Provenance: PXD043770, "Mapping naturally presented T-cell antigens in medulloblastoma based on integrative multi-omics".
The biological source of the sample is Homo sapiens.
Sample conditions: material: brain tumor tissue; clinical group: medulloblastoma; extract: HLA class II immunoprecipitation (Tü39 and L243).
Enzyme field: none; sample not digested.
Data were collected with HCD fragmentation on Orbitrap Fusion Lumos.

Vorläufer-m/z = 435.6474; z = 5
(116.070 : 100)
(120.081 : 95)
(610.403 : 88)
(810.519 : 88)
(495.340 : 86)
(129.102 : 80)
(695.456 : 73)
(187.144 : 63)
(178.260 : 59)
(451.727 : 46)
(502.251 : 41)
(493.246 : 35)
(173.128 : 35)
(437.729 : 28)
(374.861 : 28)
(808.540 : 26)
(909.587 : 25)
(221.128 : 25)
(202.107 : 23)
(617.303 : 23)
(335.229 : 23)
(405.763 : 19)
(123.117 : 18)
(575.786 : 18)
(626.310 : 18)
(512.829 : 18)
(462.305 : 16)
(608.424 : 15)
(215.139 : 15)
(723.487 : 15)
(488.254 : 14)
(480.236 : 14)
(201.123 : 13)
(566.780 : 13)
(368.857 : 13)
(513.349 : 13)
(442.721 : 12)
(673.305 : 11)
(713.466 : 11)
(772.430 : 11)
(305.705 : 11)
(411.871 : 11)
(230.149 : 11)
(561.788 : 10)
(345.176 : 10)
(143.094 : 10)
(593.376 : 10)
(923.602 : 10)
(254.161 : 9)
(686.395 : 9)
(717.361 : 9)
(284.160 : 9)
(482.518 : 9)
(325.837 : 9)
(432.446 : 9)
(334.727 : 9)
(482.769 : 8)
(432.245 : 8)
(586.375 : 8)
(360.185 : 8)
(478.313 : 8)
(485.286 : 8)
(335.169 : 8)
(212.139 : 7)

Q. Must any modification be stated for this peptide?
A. None to report.

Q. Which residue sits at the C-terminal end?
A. P, that is, proline.

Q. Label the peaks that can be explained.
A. 116.070 [y1 +P], 513.349 [y4 +RLK], 610.403 [y5 +P], 305.705 [y5++], 723.487 [y6 +L], 810.519 [y7 +S], 405.763 [y7++], 923.602 [y8 +L], 462.305 [y8++], 512.829 [y9++ +T], 230.149 [b2 +TK], 345.176 [b3 +D], 451.727 [b7++], 502.251 [b8++ +T], 335.169 [b8+++], 575.786 [b9++ +F], 626.310 [b10++ +T], 495.340 [y4-H2O], 593.376 [y5-NH3], 212.139 [b2-H2O], 442.721 [b7-H2O++], 493.246 [b8-H2O++], 566.780 [b9-H2O++], 617.303 [b10-H2O++], 717.361 [b12-H2O++], 432.245 [precursor-NH3^5], 173.128 [internal LS-CO], 187.144 [internal TL-CO], 201.123 [internal LS], 215.139 [internal TL], 254.161 [internal PR], 120.081 [imm F], 432.446 [precursor-NH3^5 isotope]

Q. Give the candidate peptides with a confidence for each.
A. TKDTYRHTFTLSLPRLKP (almost certain)

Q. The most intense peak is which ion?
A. What appears at m/z 116.070 is y1, namely the last residue (P), charge 1+.

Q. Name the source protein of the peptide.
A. Macrophage colony-stimulating factor 1 receptor (CSF1R, P07333), residues 356 to 373.

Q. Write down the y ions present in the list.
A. y1, y4, y5, y6, y7, y8 and y9.